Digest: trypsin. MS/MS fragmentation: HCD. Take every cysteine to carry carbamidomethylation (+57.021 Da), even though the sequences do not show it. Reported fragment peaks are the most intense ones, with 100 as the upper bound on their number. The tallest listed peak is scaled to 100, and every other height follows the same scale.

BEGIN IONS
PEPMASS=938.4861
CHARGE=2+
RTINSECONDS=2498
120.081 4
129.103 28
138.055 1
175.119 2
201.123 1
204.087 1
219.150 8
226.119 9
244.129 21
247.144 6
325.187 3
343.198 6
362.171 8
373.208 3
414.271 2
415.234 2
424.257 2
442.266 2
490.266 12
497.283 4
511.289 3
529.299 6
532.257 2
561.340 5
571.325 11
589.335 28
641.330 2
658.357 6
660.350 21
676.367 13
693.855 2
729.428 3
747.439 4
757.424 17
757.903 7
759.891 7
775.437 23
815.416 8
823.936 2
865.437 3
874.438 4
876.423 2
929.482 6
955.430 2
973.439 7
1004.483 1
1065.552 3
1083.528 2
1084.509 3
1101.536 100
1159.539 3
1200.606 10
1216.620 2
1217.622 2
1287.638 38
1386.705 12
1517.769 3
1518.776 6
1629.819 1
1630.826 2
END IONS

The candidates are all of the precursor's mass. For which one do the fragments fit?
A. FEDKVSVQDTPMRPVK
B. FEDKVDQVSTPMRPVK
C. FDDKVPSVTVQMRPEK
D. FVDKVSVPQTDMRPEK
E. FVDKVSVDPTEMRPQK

D, sequence FVDKVSVPQTDMRPEK.

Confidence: 99%
Interpreted peaks: [(373.208, "y3"), (660.350, "y5"), (876.423, "y7"), (1004.483, "y8"), (1101.536, "y9"), (1200.606, "y10"), (1287.638, "y11"), (1386.705, "y12"), (693.855, "y12^2"), (757.903, "y13^2"), (1629.819, "y14"), (815.416, "y14^2"), (247.144, "b2"), (362.171, "b3"), (490.266, "b4"), (589.335, "b5"), (676.367, "b6"), (775.437, "b7"), (1216.620, "b11"), (865.437, "b15^2"), (129.103, "y1-18"), (1083.528, "y9-18"), (1084.509, "y9-17"), (571.325, "b5-18"), (658.357, "b6-18"), (757.424, "b7-18"), (219.150, "a2"), (561.340, "a5"), (747.439, "a7"), (929.482, "precursor-18^2"), (226.119, "internal PQ"), (244.129, "internal DK"), (325.187, "internal VPQ"), (343.198, "internal VDK"), (414.271, "internal KVSV"), (442.266, "internal VDKV"), (120.081, "imm. F"), (1217.622, "b11+i"), (1630.826, "y14+i")]